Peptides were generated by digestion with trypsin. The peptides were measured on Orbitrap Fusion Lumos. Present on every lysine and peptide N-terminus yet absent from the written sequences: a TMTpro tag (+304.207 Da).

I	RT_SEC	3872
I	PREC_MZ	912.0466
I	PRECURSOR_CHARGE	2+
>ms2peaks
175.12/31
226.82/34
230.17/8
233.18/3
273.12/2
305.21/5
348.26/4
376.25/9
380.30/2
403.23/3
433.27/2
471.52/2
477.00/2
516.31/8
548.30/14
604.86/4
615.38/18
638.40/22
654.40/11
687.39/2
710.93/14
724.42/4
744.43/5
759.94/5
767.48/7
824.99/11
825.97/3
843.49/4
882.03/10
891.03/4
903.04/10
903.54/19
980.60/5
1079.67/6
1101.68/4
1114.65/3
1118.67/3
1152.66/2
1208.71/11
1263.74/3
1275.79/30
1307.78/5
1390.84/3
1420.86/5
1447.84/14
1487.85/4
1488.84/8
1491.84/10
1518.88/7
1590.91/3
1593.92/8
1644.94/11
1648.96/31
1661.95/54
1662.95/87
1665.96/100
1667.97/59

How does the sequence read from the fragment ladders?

A precursor at m/z 912.0466 with charge 2+ means a neutral mass of 1822.079 Da.

y-ion ladder, read starting at the C-terminus, from H2O plus a proton (19.018):
y1 175.12: +156.10 = R
y3 403.23: +228.11 = a gap (could be D + L/I, or E + V, or M + P, in either order)
y4 516.31: +113.08 = L/I
y5 615.38: +99.07 = V
y6 744.43: +129.05 = E
y7 843.49: +99.06 = V
y8 1275.79: +432.30 = K(+304.21)
y10 1447.84: +172.05 = a gap (could be D + G, in either order)
Mass difference, last y ion to MH+: 375.25 = A with the terminal +304.21

b-ion ladder, read starting at the N-terminus, from a single proton (1.007):
b1 376.25: +375.24 = A with the terminal +304.21
b2 433.27: +57.02 = G
b3 548.30: +115.03 = D
b4 980.60: +432.30 = K(+304.21)
b5 1079.67: +99.07 = V
b6 1208.71: +129.04 = E
b7 1307.78: +99.07 = V
b8 1420.86: +113.08 = L/I
b10 1648.96: +228.10 = a gap (could be D + L/I, or E + V, or M + P, or N + N, in either order)
MH+ - H2O - last b ion: 156.12 = R

So far the sequence reads AGDKVEVL{228.10}R, with masses in place of the unread parts. L stands for leucine or isoleucine, which have the same mass.

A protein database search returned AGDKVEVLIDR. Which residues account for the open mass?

228.10: ID, 228.111 by calculation
Its calculated mass is 1822.081 Da, and the precursor gives 1822.079.

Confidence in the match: 0.99
Interpreted peaks:
- y_1, 175.12
- y_2-NH3, 273.12
- intact tag, 305.21
- a_1, 348.26
- b_1, 376.25
- y_3, 403.23
- b_2, 433.27
- y_4, 516.31
- b_3, 548.30
- b_6++, 604.86
- y_5, 615.38
- y_8++, 638.40
- b_7++, 654.40
- y_9-NH3++, 687.39
- b_8++, 710.93
- y_10++, 724.42
- y_6, 744.43
- b_9++, 767.48
- b_10++, 824.99
- y_7, 843.49
- prec-H2O++, 903.04
- prec-NH3++, 903.54
- b_4, 980.60
- b_5, 1079.67
- b_6, 1208.71
- y_8, 1275.79
- b_7, 1307.78
- b_8, 1420.86
- y_10, 1447.84
- b_10, 1648.96